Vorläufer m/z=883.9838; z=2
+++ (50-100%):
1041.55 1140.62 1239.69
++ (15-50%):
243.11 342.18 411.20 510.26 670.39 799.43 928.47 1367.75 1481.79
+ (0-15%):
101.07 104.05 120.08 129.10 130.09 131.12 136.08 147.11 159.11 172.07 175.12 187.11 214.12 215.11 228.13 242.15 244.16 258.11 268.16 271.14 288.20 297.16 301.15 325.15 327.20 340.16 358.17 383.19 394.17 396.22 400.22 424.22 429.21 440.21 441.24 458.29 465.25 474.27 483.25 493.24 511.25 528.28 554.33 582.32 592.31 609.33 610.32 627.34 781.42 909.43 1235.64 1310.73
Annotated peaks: 175.12 -> y1 +R | 288.20 -> y2 +L | 474.27 -> y4 +GE | 670.39 -> y6 +PV | 799.43 -> y7 +E | 928.47 -> y8 +E | 1041.55 -> y9 +L | 1140.62 -> y10 +V | 1239.69 -> y11 +V | 1310.73 -> y12 +A | 1367.75 -> y13 +G | 1481.79 -> y14 +N | 187.11 -> b2 +VS | 400.22 -> b4 +VN | 528.28 -> b6 +GA | 627.34 -> b7 +V | 781.42 -> y7-H2O | 268.16 -> b3-H2O | 383.19 -> b4-NH3 | 440.21 -> b5-NH3 | 510.26 -> b6-H2O | 511.25 -> b6-NH3 | 609.33 -> b7-H2O | 610.32 -> b7-NH3 | 159.11 -> a2 | 172.07 -> internal NG | 214.12 -> internal VN | 228.13 -> internal GAV | 243.11 -> internal NGA | 271.14 -> internal VNG | 301.15 -> internal SVN | 327.20 -> internal GAVV | 342.18 -> internal VNGA | 358.17 -> internal SVNG
Putative peptide: VSVNGAVVLEEPVGELR
Match confidence: very high, 99%
Error: -2.5 ppm | Protein: Phosphoribosylformylglycinamidine synthase (PFAS, O15067) | Protein's organism: Homo sapiens | Precursor neutral mass: 1765.953 Da

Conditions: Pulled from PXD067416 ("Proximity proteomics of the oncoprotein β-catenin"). Source species: Homo sapiens. Sample conditions: strain: HEK293T; material: cells, streptavidin pull-down of biotinylated proteins; treatment: biotin; dose: 500 µM biotin; time: 3 h biotin labelling; medium: DMEM with 10% fetal bovine serum. The sample was digested using trypsin. The spectra come from LTQ Orbitrap Velos, and fragmentation was by HCD.